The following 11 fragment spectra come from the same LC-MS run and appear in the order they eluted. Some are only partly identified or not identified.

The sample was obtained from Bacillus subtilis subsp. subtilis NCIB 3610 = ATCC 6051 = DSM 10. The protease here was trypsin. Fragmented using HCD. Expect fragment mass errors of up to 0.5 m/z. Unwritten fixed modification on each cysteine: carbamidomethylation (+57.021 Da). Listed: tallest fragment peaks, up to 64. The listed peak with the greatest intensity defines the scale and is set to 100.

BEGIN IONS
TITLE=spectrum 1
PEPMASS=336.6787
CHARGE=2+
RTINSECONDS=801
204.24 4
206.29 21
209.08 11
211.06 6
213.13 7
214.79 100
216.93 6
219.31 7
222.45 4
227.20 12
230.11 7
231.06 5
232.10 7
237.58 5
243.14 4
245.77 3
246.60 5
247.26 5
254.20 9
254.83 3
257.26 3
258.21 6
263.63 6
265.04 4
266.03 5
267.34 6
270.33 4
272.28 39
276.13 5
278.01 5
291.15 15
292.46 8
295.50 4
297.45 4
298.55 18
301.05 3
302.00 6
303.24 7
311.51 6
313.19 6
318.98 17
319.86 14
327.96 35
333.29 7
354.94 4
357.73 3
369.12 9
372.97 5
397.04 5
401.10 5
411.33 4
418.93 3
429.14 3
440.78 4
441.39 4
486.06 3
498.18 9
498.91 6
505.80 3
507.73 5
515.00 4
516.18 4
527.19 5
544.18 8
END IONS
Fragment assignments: -
Proposed peptides: unidentified
Precursor neutral mass: 671.343 Da

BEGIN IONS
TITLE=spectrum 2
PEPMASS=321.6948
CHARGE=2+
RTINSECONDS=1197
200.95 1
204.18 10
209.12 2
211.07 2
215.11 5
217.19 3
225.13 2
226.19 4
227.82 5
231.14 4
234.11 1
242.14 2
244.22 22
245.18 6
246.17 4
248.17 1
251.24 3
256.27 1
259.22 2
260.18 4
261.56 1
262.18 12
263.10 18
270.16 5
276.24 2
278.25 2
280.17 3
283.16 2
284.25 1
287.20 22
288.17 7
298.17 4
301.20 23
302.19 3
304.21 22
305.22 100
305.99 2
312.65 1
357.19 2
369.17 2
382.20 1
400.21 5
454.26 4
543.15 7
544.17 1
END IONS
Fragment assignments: -
Proposed peptides: none found
Precursor neutral mass: 641.375 Da

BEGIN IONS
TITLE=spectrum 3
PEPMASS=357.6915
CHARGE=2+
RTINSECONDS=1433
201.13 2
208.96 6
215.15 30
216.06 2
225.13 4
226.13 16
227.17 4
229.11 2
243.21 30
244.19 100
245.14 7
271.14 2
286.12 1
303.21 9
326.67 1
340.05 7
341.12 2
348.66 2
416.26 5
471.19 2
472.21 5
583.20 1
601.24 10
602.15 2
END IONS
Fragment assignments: -
Proposed peptides: none found
Precursor neutral mass: 713.368 Da

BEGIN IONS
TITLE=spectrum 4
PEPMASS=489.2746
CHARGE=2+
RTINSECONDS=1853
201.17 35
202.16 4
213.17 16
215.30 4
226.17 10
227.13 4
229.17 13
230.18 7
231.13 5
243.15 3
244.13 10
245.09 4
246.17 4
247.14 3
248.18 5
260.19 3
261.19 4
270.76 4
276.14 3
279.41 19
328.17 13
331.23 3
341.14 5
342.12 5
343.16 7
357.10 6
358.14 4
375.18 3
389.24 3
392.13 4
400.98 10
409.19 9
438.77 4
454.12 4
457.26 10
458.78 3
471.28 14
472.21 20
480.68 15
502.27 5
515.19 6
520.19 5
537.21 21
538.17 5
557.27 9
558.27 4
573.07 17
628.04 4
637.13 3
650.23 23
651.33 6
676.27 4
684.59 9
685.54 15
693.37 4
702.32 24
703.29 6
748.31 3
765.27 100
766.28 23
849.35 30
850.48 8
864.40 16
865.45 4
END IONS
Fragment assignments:
* 765.27 = y6
* 650.23 = y5
* 766.28 = y6 M+1
* 537.21 = y4
* 864.40 = y7
* 213.17 = b2
* 229.17 = y2-17
* 328.17 = b3
* 409.19 = y3
* 651.33 = y5 M+1
* 520.19 = y4-17
* 538.17 = y4 M+1
* 246.17 = y2
* 865.45 = y7 M+1
* 392.13 = y3-17
* 748.31 = y6-17
Proposed peptides:
1. LVDIQYAR: 98%
Formula: C44H72N12O13
Precursor mass error: +0.5 ppm
Backbone bonds with an ion: 6 of 7
From protein: UvrABC system protein B (uvrB, P37954)
Precursor neutral mass: 976.535 Da

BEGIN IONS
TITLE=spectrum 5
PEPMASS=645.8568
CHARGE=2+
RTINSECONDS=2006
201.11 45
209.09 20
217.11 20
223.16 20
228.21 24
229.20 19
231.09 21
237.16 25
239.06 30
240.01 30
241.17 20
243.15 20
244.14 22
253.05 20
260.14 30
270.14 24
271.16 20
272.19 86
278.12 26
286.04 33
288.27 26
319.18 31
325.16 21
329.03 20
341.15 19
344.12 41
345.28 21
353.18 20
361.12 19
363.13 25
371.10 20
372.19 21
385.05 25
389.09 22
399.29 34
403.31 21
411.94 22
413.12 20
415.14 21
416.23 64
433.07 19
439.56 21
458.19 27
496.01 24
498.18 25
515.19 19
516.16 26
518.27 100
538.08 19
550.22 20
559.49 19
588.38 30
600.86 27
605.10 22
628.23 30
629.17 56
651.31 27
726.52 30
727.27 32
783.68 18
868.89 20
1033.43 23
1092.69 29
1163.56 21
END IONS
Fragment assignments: -
Proposed peptides: unassigned
Precursor neutral mass: 1289.699 Da

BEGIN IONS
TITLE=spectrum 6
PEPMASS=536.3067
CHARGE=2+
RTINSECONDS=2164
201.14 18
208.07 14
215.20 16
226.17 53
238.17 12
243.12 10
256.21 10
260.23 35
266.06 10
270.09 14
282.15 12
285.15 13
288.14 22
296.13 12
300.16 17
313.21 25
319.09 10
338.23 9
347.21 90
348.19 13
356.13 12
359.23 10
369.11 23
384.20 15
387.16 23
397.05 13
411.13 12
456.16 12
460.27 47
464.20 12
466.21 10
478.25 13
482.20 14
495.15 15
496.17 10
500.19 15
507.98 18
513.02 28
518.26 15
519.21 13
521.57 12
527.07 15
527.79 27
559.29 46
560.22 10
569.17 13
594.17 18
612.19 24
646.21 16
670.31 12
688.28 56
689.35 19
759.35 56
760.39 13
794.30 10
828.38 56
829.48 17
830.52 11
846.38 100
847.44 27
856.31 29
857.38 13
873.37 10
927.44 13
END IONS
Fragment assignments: -
Proposed peptides: no confident match
Precursor neutral mass: 1070.599 Da

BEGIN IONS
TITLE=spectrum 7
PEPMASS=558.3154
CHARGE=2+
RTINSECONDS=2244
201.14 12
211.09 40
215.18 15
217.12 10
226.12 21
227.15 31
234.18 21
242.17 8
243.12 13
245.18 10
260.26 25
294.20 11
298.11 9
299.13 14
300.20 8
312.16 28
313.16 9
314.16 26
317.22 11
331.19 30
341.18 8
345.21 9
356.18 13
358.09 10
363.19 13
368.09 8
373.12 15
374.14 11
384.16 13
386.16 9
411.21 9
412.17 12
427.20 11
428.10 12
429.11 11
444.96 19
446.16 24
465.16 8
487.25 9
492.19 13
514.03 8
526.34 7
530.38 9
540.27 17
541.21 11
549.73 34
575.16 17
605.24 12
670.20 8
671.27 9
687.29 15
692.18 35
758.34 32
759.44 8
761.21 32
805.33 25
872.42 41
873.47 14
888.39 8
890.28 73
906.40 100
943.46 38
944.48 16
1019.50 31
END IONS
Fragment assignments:
* 872.42 = y7
* 943.46 = y8
* 758.34 = y6
* 260.26 = y2
* 226.12 = b3-18
* 944.48 = y8 M+1
* 687.29 = y5
* 373.12 = y3
* 873.47 = y7 M+1
* 243.12 = y2-17
* 356.18 = y3-17
* 412.17 = b5-17
* 358.09 = b4
* 411.21 = b5-18
* 242.17 = y2-18
* 759.44 = y6 M+1
* 670.20 = y5-17
Proposed peptides:
1. ATANAQWLIK: 95%
Formula: C51H82N14O14
Precursor mass error: +2.5 ppm
Backbone bonds with an ion: 6 of 9
From protein: N-acetylmuramoyl-L-alanine amidase XlyA (xlyA, P39800)
Precursor neutral mass: 1114.616 Da

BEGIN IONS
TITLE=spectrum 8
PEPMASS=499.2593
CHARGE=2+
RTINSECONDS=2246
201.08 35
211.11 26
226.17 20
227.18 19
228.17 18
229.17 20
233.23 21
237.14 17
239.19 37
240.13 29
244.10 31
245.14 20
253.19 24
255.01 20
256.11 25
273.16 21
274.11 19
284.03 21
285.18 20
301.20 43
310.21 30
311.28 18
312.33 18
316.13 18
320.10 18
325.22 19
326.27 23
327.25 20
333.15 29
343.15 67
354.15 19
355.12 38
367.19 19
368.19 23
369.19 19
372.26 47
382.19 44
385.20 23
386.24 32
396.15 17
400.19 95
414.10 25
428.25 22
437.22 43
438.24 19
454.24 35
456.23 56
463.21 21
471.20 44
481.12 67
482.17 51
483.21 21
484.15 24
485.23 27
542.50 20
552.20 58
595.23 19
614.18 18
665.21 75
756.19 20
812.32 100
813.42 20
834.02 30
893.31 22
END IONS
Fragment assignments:
* 812.32 = y6
* 665.21 = y5
* 552.20 = y4
* 437.22 = y3
* 333.15 = b3 or y5^2+
* 256.11 = y2-18
* 428.25 = b4-18
* 813.42 = y6 M+1
* 274.11 = y2
* 316.13 = b3-17
Proposed peptides:
1. NAFIDYVR: 85%
2. other: 15%
Formula: C46H68N12O13
Precursor mass error: +1.2 ppm
Backbone bonds with an ion: 5 of 7
From protein: ECF RNA polymerase sigma factor SigM (sigM, O07582)
Precursor neutral mass: 996.504 Da

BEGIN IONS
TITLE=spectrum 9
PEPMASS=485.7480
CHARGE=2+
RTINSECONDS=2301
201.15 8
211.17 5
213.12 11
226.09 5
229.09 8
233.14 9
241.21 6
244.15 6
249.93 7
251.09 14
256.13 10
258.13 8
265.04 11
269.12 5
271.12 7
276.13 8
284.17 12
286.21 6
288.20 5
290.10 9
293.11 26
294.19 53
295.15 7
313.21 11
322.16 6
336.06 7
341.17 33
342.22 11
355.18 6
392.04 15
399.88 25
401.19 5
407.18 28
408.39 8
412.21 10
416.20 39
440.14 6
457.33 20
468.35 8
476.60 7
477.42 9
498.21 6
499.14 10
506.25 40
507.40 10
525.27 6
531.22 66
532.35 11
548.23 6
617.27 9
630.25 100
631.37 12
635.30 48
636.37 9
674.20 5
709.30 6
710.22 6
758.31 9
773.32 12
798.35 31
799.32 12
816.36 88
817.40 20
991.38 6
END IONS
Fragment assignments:
* 294.19 = y2
* 635.30 = y5
* 506.25 = y4
* 798.35 = y6
* 407.18 = y3
* 399.88 = y6^2+
* 457.33 = y7^2+
* 799.32 = y6 M+1
* 507.40 = y4 M+1
* 636.37 = y5 M+1
* 617.27 = y5-18
* 276.13 = y2-18
* 336.06 = b3
Proposed peptides:
1. GDYEVLFK: 95%
Formula: C46H67N9O14
Precursor mass error: +0.7 ppm
Backbone bonds with an ion: 6 of 7
From protein: Oligopeptide-binding protein AppA (appA, P42061)
Precursor neutral mass: 969.481 Da

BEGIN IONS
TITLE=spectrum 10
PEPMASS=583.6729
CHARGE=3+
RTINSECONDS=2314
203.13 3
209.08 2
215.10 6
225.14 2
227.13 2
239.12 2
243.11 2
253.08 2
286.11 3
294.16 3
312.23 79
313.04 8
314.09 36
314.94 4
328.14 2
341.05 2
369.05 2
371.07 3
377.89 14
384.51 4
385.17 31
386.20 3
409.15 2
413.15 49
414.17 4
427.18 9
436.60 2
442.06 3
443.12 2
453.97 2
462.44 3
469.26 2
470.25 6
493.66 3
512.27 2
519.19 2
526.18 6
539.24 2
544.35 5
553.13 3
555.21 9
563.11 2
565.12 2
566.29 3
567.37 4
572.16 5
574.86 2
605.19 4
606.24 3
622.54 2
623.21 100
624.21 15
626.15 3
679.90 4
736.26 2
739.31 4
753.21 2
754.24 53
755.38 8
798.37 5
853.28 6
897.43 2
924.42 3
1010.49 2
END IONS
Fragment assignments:
* 314.09 = y6^2+
* 385.17 = y4-17
* 427.18 = y8^2+
* 555.21 = b6-17
* 798.37 = b8
* 572.16 = b6
* 739.31 = y7
* 386.20 = y4-17 M+1
* 626.15 = y6
* 897.43 = b9
* 539.24 = y5
* 253.08 = b2-17
* 1010.49 = b10
Proposed peptides:
1. RLAGSSPEVLISHIAAK: 35%
2. other: 65%
Precursor neutral mass: 1747.997 Da

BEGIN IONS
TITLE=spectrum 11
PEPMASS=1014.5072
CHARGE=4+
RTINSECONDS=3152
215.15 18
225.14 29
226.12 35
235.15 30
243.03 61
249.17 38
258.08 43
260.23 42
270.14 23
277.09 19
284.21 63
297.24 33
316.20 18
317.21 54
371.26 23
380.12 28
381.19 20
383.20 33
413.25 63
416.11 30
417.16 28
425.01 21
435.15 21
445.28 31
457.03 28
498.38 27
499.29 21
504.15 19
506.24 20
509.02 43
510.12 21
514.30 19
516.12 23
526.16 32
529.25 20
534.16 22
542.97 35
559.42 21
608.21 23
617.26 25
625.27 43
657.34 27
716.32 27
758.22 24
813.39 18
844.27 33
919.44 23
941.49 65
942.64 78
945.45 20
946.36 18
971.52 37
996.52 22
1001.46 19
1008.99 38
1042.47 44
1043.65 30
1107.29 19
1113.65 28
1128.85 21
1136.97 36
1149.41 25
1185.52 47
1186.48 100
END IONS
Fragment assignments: -
Proposed peptides: no peptide assigned
Precursor neutral mass: 4054.000 Da